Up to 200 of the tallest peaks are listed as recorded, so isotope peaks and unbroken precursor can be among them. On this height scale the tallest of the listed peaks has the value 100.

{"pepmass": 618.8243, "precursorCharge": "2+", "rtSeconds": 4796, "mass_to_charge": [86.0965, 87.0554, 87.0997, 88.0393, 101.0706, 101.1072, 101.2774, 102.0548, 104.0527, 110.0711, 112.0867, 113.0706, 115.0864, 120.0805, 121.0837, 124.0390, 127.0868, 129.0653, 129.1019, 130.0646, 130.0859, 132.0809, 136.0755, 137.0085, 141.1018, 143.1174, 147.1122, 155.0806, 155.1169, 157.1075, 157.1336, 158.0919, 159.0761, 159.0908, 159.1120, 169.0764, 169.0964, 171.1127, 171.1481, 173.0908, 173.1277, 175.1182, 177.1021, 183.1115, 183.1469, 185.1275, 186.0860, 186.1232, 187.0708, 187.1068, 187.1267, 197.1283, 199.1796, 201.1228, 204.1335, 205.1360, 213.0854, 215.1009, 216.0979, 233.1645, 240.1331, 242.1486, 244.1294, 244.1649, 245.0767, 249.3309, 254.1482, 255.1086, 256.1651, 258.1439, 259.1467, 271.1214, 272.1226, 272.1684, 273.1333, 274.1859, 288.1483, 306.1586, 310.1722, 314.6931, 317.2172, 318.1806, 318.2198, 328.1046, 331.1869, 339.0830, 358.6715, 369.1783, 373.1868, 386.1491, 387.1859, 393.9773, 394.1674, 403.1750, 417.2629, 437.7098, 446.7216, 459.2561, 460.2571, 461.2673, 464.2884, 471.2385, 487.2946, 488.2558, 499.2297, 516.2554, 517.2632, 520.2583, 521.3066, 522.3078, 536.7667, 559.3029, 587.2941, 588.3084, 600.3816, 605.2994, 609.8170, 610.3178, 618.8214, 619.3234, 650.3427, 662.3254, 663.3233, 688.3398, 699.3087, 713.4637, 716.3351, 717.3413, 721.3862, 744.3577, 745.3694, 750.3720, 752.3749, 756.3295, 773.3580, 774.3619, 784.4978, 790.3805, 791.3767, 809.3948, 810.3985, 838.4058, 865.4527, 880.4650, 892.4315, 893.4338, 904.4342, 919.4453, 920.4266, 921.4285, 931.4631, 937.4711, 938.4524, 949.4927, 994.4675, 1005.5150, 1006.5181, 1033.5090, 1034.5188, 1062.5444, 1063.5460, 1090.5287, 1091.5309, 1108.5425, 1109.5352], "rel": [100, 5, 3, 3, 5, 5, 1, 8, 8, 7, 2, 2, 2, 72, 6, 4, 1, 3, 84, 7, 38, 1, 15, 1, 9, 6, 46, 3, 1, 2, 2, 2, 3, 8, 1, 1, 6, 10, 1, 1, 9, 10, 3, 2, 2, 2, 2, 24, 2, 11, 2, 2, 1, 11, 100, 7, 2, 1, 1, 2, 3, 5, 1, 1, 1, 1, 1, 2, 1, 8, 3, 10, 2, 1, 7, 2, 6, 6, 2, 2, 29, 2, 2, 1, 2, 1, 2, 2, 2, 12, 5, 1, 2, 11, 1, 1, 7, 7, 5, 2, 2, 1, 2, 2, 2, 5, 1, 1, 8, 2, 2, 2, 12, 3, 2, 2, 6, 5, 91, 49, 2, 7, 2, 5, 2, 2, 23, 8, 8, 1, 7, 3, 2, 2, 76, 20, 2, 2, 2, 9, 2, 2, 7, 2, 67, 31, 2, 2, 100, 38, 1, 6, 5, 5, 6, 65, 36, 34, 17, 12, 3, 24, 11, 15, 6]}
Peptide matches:
1) MRDIAEGFLGK - 0.99
Theoretical neutral mass: 1235.6332 Da
Share of listed intensity explained: 80%
Bond coverage: 9 of 10
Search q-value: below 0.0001
Protein: HSPA5 (MEDL_40066, A0A8S3T5E1)
Protein's organism: Mytilus edulis
Observed mass: 1235.634 Da
Assigned peaks: 86.0965 -> imm. L/I, 87.0997 -> imm. L/I isotope, 88.0393 -> imm. D, 101.1072 -> imm. K, 102.0548 -> imm. E, 104.0527 -> imm. M, 112.0867 -> imm. R-NH3, 120.0805 -> imm. F, 121.0837 -> imm. F isotope, 129.1019 -> y1-H2O, 130.0859 -> y1-NH3, 143.1174 -> int LG-CO, 147.1122 -> y1, 157.1336 -> int IA-CO, 159.0761 -> int EG-CO, 171.1127 -> int LG, 185.1275 -> int IA, 186.1232 -> y2-H2O, 187.0708 -> int EG, 187.1068 -> y2-NH3, 187.1267 -> y2-H2O isotope, 204.1335 -> y2, 205.1360 -> y2 isotope, 271.1214 -> b2-NH3, 272.1226 -> b2-NH3 isotope, 288.1483 -> b2, 317.2172 -> y3, 318.1806 -> int GFL, 318.2198 -> y3 isotope, 358.6715 -> b6(2+), 386.1491 -> b3-NH3, 387.1859 -> b7(2+), 403.1750 -> b3, 464.2884 -> y4, 499.2297 -> b4-NH3, 516.2554 -> b4, 517.2632 -> b4 isotope, 521.3066 -> y5, 522.3078 -> y5 isotope, 536.7667 -> b10-H2O(2+), 559.3029 -> a5, 587.2941 -> b5, 609.8170 -> precursor-H2O(2+), 610.3178 -> precursor-H2O(2+) isotope, 618.8214 -> precursor(2+), 619.3234 -> precursor(2+) isotope, 650.3427 -> y6, 688.3398 -> a6, 699.3087 -> b6-NH3, 716.3351 -> b6, 717.3413 -> b6 isotope, 721.3862 -> y7, 756.3295 -> b7-NH3, 773.3580 -> b7, 774.3619 -> b7 isotope, 892.4315 -> a8, 893.4338 -> a8 isotope, 920.4266 -> b8, 921.4285 -> b8 isotope, 949.4927 -> y9, 1005.5150 -> a9, 1006.5181 -> a9 isotope, 1033.5090 -> b9, 1034.5188 -> b9 isotope, 1090.5287 -> b10, 1091.5309 -> b10 isotope

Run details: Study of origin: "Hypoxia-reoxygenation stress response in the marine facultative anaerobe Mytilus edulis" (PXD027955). Sample from Mytilus edulis. Digest: trypsin. Measured on Q Exactive.